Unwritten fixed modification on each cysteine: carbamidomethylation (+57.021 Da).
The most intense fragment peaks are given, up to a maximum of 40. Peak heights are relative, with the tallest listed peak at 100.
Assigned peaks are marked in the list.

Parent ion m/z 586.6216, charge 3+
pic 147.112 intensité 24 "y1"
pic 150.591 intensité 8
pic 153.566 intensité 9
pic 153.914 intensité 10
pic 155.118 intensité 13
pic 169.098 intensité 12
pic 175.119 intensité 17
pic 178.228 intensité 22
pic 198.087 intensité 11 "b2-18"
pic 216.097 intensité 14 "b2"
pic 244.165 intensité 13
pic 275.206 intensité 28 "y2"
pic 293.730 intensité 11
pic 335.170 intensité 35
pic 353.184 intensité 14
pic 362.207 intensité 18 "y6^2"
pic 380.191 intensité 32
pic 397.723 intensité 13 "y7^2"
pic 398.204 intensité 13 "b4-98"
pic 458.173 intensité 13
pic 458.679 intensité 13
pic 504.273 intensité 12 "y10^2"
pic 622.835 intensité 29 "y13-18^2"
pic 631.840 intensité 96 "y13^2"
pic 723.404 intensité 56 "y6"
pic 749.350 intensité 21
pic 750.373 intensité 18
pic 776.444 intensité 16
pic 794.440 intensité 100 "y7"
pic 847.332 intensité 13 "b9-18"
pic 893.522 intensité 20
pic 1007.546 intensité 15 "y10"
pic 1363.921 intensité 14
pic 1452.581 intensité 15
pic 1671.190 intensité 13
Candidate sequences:
* QSS[Phospho]LPGTGGVASDFVKK	moderate
* QS[Phospho]SLPGTGGVASDFVKK	very low
Protein: Serine/threonine-protein kinase WNK2 (Wnk2, Q3UH66)

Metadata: The specimen is from Mus musculus. Protein digestion was performed with trypsin. Which instrument and fragmentation? Orbitrap Fusion Lumos and HCD.